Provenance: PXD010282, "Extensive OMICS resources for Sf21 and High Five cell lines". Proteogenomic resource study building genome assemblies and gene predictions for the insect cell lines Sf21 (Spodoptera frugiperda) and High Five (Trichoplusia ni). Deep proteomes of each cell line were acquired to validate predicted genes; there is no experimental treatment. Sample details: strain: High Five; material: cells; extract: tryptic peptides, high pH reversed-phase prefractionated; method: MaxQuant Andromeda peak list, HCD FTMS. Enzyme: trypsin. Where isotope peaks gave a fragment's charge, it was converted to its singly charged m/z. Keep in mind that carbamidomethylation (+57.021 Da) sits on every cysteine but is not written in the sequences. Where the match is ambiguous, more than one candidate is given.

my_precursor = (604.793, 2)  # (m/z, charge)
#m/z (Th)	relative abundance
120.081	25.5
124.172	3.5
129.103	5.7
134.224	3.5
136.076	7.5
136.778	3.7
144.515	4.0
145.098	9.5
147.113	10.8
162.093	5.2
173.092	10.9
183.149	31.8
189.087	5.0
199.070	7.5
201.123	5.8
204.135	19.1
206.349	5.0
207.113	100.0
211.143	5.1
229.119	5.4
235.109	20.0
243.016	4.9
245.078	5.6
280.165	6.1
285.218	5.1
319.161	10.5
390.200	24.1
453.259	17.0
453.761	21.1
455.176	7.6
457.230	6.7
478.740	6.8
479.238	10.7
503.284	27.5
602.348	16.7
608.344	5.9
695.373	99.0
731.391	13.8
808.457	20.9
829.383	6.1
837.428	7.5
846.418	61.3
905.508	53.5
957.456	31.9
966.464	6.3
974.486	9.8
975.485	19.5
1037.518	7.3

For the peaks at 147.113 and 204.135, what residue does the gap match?
Measured gap 57.022 versus residue mass 57.021: a match to glycine (G).

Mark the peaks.
207.113 is a2, 846.418 is y8, 957.456 is y9-NH3, 503.284 is y5, 120.081 is imm. F, 390.200 is y4, 235.109 is b2, 204.135 is y2, 602.348 is y6, 731.391 is y7, 147.113 is y1, 479.238 is y9-NH3++, 319.161 is y3, 974.486 is y9, 478.740 is y9-H2O++, 457.230 is int DEVL, 829.383 is y8-NH3, 201.123 is int EV-CO, 129.103 is y1-H2O, 245.078 is int DE, 229.119 is int EV

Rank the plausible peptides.
1) SFQDEVLADGK - confident, 99%

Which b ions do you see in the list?
b2.

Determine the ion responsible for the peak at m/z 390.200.
m/z: 390.200 | Ion: y4 | Description: the last 4 residues (ADGK), charge 1+

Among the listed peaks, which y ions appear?
y1, y2, y3, y4, y5, y6, y7, y8 and y9.